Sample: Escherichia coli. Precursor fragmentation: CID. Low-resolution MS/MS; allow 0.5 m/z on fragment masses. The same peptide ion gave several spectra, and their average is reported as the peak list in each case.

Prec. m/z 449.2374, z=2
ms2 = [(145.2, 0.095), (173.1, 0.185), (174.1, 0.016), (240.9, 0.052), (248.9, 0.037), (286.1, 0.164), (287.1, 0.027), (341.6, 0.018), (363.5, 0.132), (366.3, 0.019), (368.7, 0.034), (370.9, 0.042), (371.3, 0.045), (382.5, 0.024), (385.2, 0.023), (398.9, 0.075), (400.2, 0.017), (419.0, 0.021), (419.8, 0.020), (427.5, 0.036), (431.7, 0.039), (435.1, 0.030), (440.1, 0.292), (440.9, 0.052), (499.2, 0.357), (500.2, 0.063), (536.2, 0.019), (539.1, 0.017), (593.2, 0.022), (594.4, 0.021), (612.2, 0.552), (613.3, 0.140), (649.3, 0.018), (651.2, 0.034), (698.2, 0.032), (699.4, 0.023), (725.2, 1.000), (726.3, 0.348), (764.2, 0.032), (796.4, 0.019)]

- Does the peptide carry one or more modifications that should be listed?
  Negative.

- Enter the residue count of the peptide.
  8 amino acid residues.

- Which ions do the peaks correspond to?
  {"y(6)": 725.2, "y(5)": 612.2, "y(4)": 499.2, "y(6)+i": 726.3, "prec-18(2+)": 440.1, "b(2)": 173.1, "b(3)": 286.1, "y(5)+i": 613.3, "y(6)(2+)": 363.5, "a(2)": 145.2, "y(4)+i": 500.2, "b(6)": 651.2, "b(7)": 764.2}

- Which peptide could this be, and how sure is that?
  #1 TALIDHLD [very strong]